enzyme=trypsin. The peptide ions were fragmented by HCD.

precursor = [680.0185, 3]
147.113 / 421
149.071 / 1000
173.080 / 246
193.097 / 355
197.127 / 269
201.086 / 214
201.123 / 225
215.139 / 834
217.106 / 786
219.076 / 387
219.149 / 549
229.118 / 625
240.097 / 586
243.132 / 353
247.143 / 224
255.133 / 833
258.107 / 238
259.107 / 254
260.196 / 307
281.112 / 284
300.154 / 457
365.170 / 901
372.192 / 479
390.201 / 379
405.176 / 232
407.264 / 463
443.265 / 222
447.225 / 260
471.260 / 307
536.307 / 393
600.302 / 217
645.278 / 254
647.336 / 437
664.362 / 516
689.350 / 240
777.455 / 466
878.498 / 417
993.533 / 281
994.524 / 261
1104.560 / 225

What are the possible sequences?
ELFVEAVEQDTLQEFLK 0.99

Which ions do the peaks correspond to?
147.11 [y1], 260.20 [y2], 407.26 [y3], 536.31 [y4], 664.36 [y5], 777.46 [y6], 878.50 [y7], 993.53 [y8], 243.13 [b2], 390.20 [b3], 689.35 [b6], 647.34 [y5-NH3], 1104.56 [y9-NH3], 372.19 [b3-H2O], 471.26 [b4-H2O], 600.30 [b5-H2O], 215.14 [a2], 201.09 [int(EA)], 201.12 [int(VE-CO)], 219.15 [int(FV-CO)], 229.12 [int(VE)], 240.10 [int(EQ-H2O)], 247.14 [int(FV)], 258.11 [int(EQ)], 300.15 [int(VEA)], 405.18 [int(QEF)], 447.23 [int(FVEA)]

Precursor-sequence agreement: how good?
The error is +1.5 ppm relative to the theoretical m/z of 680.0175.